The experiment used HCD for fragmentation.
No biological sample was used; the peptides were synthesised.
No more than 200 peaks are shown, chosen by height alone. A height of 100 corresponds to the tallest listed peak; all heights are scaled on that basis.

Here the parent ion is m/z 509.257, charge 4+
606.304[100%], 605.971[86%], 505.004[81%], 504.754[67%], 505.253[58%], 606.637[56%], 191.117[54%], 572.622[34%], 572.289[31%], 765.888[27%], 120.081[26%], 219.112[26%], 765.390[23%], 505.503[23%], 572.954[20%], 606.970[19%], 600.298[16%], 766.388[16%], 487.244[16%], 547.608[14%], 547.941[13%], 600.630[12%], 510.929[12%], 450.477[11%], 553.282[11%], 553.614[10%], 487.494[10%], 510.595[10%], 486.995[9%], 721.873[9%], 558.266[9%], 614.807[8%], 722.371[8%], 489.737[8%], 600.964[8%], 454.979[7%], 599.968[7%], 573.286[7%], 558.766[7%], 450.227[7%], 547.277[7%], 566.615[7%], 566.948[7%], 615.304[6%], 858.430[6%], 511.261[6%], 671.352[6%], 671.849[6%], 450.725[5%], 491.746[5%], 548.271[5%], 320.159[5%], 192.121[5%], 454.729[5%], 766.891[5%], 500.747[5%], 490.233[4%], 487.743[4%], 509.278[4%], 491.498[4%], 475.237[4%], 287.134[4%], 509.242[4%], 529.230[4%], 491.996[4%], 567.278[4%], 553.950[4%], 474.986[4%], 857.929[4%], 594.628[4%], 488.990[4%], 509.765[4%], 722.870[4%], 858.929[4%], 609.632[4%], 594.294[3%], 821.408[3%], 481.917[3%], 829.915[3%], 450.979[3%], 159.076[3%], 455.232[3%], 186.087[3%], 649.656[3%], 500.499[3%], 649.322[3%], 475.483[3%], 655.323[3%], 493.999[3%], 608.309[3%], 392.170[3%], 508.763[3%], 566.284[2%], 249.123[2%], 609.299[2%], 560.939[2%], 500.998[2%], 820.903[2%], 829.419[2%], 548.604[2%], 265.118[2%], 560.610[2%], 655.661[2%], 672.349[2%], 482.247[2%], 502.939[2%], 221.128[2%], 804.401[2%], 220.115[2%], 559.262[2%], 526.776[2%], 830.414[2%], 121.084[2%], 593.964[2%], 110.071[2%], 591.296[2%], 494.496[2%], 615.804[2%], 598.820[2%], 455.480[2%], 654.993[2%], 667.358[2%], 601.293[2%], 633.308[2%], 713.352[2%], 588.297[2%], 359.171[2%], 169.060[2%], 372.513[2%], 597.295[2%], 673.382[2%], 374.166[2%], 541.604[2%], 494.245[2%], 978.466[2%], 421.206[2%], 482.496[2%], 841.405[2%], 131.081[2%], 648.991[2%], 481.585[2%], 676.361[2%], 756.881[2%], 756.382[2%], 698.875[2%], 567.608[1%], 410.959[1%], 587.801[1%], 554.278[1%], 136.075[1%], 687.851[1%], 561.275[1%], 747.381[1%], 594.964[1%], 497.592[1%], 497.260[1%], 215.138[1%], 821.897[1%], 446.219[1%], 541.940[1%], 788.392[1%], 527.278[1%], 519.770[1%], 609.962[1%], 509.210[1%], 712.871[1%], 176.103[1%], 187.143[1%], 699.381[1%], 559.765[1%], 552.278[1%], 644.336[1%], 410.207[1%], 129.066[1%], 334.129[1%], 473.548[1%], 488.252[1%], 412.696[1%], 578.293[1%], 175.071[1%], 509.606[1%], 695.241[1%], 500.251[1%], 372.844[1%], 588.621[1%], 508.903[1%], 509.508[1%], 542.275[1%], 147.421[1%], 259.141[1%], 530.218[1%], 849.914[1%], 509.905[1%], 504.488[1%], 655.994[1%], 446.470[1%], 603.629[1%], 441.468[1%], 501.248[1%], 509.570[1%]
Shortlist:
- AFTGQSTLIHHQAIHGC[Carbamidomethyl]R | 99%
Modifications: carbamidomethylation on C17
Cleavages seen: 14 of 17
Neutral mass: 2032.999 Da
Order not fixed by the main ion series: A13-I14, G16-R18
Assignments: 110.071 imm H; 120.081 imm F; 121.084 imm F 13C; 131.081 TG-CO internal; 159.076 TG internal; 186.087 GQ internal; 187.143 TL-CO internal; 191.117 a2; 192.121 a2 13C; 215.138 TL internal; 219.112 b2; 220.115 b2 13C; 221.128 FT-CO internal; 249.123 FT internal; 265.118 y4++; 287.134 TGQ internal; 320.159 b3; 359.171 b4-H2O; 372.513 y9+++; 372.844 y9+++ 13C; 374.166 TGQS internal; 392.170 y3; 410.207 y10+++; 412.696 y7-NH3++; 421.206 y7++; 454.729 y16++++; 454.979 y16++++ 13C; 455.232 y16++++ 13C2; 455.480 y16++++ 13C3; 481.585 y12+++; 489.737 y8++; 491.498 y17++++; 491.746 y17++++ 13C; 491.996 y17++++ 13C2; 504.754 parent-H2O++++; 505.004 parent-NH3++++; 505.253 parent-NH3++++ 13C; 505.503 parent-NH3++++ 13C2; 519.770 b10-H2O++; 529.230 y4; 553.282 y14+++; 553.614 y14+++ 13C; 553.950 y14+++ 13C2; 558.266 y9++; 558.766 y9++ 13C; 572.289 y15+++; 572.622 y15+++ 13C; 572.954 y15+++ 13C2; 573.286 y15+++ 13C3; 588.297 b11-H2O++; 605.971 y16+++; 606.304 y16+++ 13C; 606.637 y16+++ 13C2; 606.970 y16+++ 13C3; 614.807 y10++; 615.304 y10++ 13C; 615.804 y10++ 13C2; 654.993 y17+++; 655.323 y17+++ 13C; 655.661 y17+++ 13C2; 655.994 y17+++ 13C3; 671.352 y11++; 671.849 y11++ 13C; 672.349 y11++ 13C2; 687.851 b13-H2O++; 712.871 y12-H2O++; 713.352 y6; 721.873 y12++; 722.371 y12++ 13C; 722.870 y12++ 13C2; 756.382 y13-H2O++; 756.881 y13-H2O++ 13C; 765.390 y13++; 765.888 y13++ 13C; 766.388 y13++ 13C2; 766.891 y13++ 13C3; 788.392 b8-H2O; 820.903 y14-NH3++; 821.408 y14-NH3++ 13C; 829.419 y14++; 829.915 y14++ 13C; 830.414 y14++ 13C2; 841.405 y7; 857.929 y15++; 858.430 y15++ 13C; 858.929 y15++ 13C2; 978.466 y8